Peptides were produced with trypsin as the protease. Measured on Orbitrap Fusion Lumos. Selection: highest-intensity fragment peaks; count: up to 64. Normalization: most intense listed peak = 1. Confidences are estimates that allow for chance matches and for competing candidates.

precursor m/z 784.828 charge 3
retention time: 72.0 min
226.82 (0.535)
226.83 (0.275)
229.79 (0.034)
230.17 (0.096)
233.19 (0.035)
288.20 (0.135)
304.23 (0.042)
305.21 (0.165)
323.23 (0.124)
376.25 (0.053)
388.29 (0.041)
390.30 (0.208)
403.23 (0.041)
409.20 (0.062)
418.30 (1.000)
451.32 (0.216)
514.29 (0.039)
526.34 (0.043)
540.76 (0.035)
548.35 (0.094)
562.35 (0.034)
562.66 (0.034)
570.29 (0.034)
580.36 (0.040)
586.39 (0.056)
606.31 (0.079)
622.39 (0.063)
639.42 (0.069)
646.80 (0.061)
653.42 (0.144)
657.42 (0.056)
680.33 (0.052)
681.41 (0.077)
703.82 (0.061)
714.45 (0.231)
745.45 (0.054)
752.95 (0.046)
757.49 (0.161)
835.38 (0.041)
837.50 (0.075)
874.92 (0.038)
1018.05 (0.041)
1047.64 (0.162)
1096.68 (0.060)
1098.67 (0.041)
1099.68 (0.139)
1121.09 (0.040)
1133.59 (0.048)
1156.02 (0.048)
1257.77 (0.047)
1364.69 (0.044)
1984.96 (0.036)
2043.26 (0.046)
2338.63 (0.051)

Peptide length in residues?
Peptide length = 14 residues.

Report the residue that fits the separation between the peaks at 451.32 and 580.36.
Delta = 129.04; match: glutamate (E) (residue mass 129.04).

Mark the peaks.
418.30 is b1, 451.32 is y1, 390.30 is a1, 305.21 is whole tag, 1047.64 is y7, 653.42 is b7++, 548.35 is b5++, 681.41 is y3, 837.50 is y5, 1257.77 is y9, 580.36 is y2, 562.35 is b3

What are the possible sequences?
[TMTpro]-IGSK[TMTpro]TPIPLGVTEK[TMTpro] (99%)

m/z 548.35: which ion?
The signal at m/z 548.35 corresponds to b5++, namely the first 5 residues (IGSKT), charge 2+.

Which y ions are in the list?
y1, y2, y3, y5, y7 and y9.